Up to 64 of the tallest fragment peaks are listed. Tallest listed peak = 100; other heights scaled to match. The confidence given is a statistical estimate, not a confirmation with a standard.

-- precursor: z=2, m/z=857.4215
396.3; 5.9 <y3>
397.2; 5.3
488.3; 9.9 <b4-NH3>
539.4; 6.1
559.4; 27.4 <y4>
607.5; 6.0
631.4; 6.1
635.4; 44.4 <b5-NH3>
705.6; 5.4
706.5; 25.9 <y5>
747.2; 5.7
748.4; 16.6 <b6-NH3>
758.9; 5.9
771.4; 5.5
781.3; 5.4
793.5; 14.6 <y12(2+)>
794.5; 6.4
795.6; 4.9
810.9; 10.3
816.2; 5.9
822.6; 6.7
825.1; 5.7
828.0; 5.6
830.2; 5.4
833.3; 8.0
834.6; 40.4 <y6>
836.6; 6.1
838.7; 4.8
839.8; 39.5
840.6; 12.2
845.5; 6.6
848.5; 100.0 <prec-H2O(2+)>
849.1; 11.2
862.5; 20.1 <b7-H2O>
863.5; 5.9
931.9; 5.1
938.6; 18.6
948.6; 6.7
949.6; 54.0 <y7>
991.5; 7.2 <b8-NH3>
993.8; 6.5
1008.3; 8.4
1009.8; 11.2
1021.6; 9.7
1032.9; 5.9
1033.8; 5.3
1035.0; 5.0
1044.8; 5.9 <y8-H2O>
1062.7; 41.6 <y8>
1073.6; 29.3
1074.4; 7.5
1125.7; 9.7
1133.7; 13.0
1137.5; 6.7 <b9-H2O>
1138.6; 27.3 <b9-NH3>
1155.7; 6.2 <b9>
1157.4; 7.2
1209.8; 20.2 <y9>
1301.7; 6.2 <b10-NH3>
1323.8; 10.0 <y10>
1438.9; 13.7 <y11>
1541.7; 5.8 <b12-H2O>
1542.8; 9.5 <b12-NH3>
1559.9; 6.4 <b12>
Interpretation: QFDNFLDQFYQIK(+8.01)
ID confidence: confident
Other possibilities: none
Formula: C75[13C]6H112N16[15N]2O23
Monoisotopic mass: 1712.8290 Da
Error: -0.3 ppm
Matched intensity: 60%
Bond coverage: 11 of 12
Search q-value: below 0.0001
From protein: Uncharacterized protein (NWMN_2250, A0A0H3KER0)
Location: 106-118
Observed mass: 1712.828 Da
Order not shown by the fragments: Q11-I12

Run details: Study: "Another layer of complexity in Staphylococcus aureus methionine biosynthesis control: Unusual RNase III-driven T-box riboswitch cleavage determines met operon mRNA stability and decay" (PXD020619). The sample was obtained from Staphylococcus aureus subsp. aureus str. Newman. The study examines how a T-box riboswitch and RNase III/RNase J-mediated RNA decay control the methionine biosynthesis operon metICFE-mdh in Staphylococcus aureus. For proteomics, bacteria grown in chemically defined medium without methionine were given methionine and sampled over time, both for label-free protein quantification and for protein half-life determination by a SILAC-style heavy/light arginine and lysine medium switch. Proteins were cut into peptides with trypsin. How were the ions fragmented? By CID. Fragment masses are of low resolution, good to about 0.5 m/z.